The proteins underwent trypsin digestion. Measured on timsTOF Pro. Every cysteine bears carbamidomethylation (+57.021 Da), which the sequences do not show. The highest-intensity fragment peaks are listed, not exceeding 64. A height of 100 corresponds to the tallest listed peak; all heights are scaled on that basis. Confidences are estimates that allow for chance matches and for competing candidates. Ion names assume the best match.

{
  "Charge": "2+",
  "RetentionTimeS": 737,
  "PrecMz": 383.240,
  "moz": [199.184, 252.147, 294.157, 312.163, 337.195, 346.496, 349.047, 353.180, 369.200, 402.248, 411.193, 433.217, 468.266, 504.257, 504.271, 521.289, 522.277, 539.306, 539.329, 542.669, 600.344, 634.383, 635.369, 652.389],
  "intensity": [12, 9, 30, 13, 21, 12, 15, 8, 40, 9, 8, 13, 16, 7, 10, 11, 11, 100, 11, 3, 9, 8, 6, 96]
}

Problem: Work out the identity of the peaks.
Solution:
m/z 369.200: y3+ +GHR
m/z 468.266: y4+ +V
m/z 539.306: y5+ +A
m/z 652.389: y6+ +L
m/z 522.277: y5-NH3+
m/z 635.369: y6-NH3+
m/z 199.184: a2+
m/z 294.157: internal VGH

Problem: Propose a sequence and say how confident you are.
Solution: ILAVGHR
Match probability: 99%
Close rivals: none

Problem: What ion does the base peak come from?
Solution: Ion y5+ is the peak at m/z 539.306: the last 5 residues (AVGHR), charge 1+.

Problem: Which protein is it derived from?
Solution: Acetate kinase (ackA, Q577H6), residues 85 to 91.

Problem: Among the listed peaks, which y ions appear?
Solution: y3, y4, y5 and y6.